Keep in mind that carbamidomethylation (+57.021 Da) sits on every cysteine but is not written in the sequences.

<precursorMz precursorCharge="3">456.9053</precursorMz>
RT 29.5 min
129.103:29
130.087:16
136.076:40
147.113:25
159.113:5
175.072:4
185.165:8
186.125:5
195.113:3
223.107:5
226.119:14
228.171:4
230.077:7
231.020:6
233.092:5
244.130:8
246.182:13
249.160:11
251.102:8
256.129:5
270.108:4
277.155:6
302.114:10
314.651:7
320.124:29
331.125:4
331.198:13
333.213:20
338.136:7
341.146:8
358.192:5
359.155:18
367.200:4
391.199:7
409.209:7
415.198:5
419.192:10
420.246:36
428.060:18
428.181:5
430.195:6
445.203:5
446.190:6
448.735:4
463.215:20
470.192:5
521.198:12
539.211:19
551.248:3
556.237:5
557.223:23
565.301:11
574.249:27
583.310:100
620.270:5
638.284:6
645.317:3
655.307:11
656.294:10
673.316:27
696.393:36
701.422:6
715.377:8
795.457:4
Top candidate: N[Deamidated]KDSQVIYSSVK (secure, 98%)
Modifications: deamidation on N1; Elemental formula: C59H97N15O22; Species: Homo sapiens; Precursor neutral mass: 1367.694 Da; Order not shown by the fragments: N1-K2
Explained peaks:
129.103:29 "y1-H2O+"
130.087:16 "y1-NH3+"
136.076:40 "imm. Y"
147.113:25 "y1+"
159.113:5 "?"
175.072:4 "internal SS"
185.165:8 "?"
186.125:5 "?"
195.113:3 "?"
223.107:5 "internal YS-CO"
226.119:14 "b2-H2O+"
228.171:4 "y2-H2O+"
230.077:7 "?"
231.020:6 "?"
233.092:5 "internal YS-H2O"
244.130:8 "b2+"
246.182:13 "y2+"
249.160:11 "internal IY-CO"
251.102:8 "internal YS"
256.129:5 "?"
270.108:4 "?"
277.155:6 "internal IY"
302.114:10 "?"
314.651:7 "?"
320.124:29 "internal YSS-H2O"
331.125:4 "internal DSQ"
331.198:13 "?"
333.213:20 "y3+"
338.136:7 "internal YSS"
341.146:8 "b3-H2O+"
358.192:5 "?"
359.155:18 "b3+"
367.200:4 "?"
391.199:7 "?"
409.209:7 "?"
415.198:5 "?"
419.192:10 "?"
420.246:36 "y4+"
428.060:18 "?"
428.181:5 "b4-H2O+"
430.195:6 "internal DSQV"
445.203:5 "?"
446.190:6 "b4+"
448.735:4 "?"
463.215:20 "?"
470.192:5 "?"
521.198:12 "?"
539.211:19 "?"
551.248:3 "?"
556.237:5 "b5-H2O+"
557.223:23 "b5-NH3+"
565.301:11 "y5-H2O+"
574.249:27 "b5+"
583.310:100 "y5+"
620.270:5 "?"
638.284:6 "?"
645.317:3 "a6+"
655.307:11 "b6-H2O+"
656.294:10 "b6-NH3+"
673.316:27 "b6+"
696.393:36 "y6+"
701.422:6 "?"
715.377:8 "?"
795.457:4 "y7+"

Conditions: Organism: Homo sapiens. The spectra were recorded with HCD fragmentation.